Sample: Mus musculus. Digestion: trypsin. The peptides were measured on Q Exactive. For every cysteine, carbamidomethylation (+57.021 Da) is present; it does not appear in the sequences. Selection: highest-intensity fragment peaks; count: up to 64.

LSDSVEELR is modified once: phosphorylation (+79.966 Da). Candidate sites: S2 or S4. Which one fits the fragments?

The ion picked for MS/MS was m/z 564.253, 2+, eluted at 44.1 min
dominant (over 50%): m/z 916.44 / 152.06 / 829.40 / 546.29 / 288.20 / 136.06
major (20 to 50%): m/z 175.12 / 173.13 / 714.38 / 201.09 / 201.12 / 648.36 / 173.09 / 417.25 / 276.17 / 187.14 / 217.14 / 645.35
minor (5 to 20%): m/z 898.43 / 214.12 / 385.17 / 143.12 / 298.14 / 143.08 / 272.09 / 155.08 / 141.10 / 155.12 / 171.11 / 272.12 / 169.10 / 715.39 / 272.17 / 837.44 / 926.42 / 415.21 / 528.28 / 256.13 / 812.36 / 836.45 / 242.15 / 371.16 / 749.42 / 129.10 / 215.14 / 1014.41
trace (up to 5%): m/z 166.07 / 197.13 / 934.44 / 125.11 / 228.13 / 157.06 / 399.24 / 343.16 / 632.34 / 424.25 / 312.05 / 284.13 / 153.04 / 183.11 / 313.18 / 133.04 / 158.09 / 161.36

The modified residue is S4: LSDS[+79.9663]VEELR. For b2 at 201.12 and y6 at 812.36, S4 gives a match and placement on S2 gives none.

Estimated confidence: confident, 99%
Explained peaks: 158.09 y1-NH3, 173.13 a2, 175.12 y1, 183.11 b2-H2O, 201.12 b2, 288.20 y2, 298.14 b3-H2O, 385.17 b4-H3PO4, 399.24 y3-H2O, 415.21 y7-H3PO4++, 417.25 y3, 528.28 y4-H2O, 546.29 y4, 645.35 y5, 714.38 y6-H3PO4, 812.36 y6, 829.40 y7-H3PO4, 916.44 y8-H3PO4, 1014.41 y8